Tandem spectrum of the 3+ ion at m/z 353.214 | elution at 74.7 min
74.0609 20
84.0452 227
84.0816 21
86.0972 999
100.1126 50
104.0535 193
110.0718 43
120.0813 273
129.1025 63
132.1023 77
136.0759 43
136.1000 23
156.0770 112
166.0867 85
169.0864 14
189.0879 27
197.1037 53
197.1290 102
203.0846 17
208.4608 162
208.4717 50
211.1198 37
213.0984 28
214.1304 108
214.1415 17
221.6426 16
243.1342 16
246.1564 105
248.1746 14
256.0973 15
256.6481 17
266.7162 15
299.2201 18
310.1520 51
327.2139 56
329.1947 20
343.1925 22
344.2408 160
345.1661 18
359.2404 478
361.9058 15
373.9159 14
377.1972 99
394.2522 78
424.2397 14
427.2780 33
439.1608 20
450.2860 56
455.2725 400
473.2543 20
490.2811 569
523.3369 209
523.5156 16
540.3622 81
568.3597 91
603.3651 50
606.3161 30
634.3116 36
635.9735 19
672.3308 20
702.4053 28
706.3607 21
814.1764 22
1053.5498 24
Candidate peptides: {"GRLQLMARL": "99%"}
Modified residues: none
Molecular formula: C45H84N16O11S
Theoretical neutral mass: 1056.6226 Da
Backbone bonds with an ion: 6 of 8
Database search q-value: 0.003
Source protein: RNA-binding protein 39 (RBM39, Q14498)
Residues: 355-363
Organism: Homo sapiens
Precursor neutral mass: 1056.620 Da
Fragment matches: 132.1023 [y1], 359.2404 [y3], 490.2811 [y4], 603.3651 [y5], 214.1304 [b2], 327.2139 [b3], 455.2725 [b4], 568.3597 [b5], 473.2543 [y4-NH3], 197.1037 [b2-NH3], 299.2201 [a3], 427.2780 [a4], 540.3622 [a5], 203.0846 [internal MA], 84.0452 [imm. Q-NH3], 86.0972 [imm. L/I], 104.0535 [imm. M]

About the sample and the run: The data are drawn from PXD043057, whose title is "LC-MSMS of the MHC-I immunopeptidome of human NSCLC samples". This sample is of Homo sapiens origin. Conditions of this sample: material: lung tumor tissue; clinical group: non-small cell lung carcinoma; extract: MHC class I immunoprecipitation (W6/32), eluted peptides. The peptides were analyzed without enzymatic digestion. The spectra were recorded on orbitrap.